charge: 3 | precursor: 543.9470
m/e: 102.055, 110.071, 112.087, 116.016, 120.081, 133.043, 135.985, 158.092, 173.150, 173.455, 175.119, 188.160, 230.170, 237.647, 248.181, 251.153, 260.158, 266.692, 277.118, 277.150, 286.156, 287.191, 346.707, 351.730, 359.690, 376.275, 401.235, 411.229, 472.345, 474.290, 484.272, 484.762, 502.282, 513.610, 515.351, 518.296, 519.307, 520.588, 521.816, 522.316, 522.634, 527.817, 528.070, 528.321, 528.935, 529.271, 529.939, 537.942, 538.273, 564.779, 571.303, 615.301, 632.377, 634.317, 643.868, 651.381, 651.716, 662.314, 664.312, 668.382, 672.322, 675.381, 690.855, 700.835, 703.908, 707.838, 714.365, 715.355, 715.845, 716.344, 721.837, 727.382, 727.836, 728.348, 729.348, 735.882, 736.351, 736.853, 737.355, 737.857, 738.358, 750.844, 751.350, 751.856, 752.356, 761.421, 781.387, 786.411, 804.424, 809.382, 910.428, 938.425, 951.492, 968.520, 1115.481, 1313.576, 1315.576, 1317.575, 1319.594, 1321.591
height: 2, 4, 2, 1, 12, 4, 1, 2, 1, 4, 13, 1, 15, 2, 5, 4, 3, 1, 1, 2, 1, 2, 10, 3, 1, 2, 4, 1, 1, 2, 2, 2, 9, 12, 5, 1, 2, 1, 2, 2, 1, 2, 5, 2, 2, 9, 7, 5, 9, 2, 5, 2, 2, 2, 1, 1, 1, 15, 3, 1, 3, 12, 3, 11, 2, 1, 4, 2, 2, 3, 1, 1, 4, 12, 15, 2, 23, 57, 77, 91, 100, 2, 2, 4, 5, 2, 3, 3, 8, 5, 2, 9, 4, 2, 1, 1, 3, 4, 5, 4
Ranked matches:
#1 [+229.1629]-GNTC[+57.0215]FEC[+57.0215]K[+229.1629]R	high
PTMs: a TMT 6/10/11-plex tag on the N-terminus, carbamidomethylation on C4, carbamidomethylation on C7 and a TMT 6/10/11-plex tag on K8; Elemental formula: C62[13C]8H114N18[15N]2O20S2; Theoretical neutral mass: 1628.8169 Da; Error: +1.4 ppm; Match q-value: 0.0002; From protein: Fibrous sheath-interacting protein 2 (FSIP2, Q5CZC0); Residues: 1039-1047; Species: Homo sapiens; Precursor neutral mass: 1628.819 Da; Residues the ladder does not order: none
Assigned peaks: y1 (175.119) | y2^2 (266.692) | y3^2 (346.707) | y4^2 (411.229) | y5 (968.520) | y5^2 (484.762) | y6^2 (564.779) | y7^2 (615.301) | y8^2 (672.322) | b1 (287.191) | b2 (401.235) | b3 (502.282) | b4 (662.314) | b5 (809.382) | b6 (938.425) | y1-NH3 (158.092) | y2-NH3 (515.351) | y3-NH3 (675.381) | y4-NH3 (804.424) | y5-NH3 (951.492) | b3-H2O (484.272) | a3 (474.290) | a4 (634.317) | a5 (781.387) | a6 (910.428) | precursor-H2O^3 (537.942) | precursor-NH3^3 (538.273) | Imm-E (102.055) | Imm-R-NH3 (112.087) | Imm-F (120.081) | Imm-C(cam) (133.043) | intact tag (230.170)

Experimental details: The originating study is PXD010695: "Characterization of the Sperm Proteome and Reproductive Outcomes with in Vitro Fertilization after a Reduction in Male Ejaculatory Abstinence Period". Organism(s): Homo sapiens. Conditions of this sample: material: sperm from semen; clinical group: normal. Digest: trypsin. Precursors were fragmented using HCD; instrument: Orbitrap Fusion.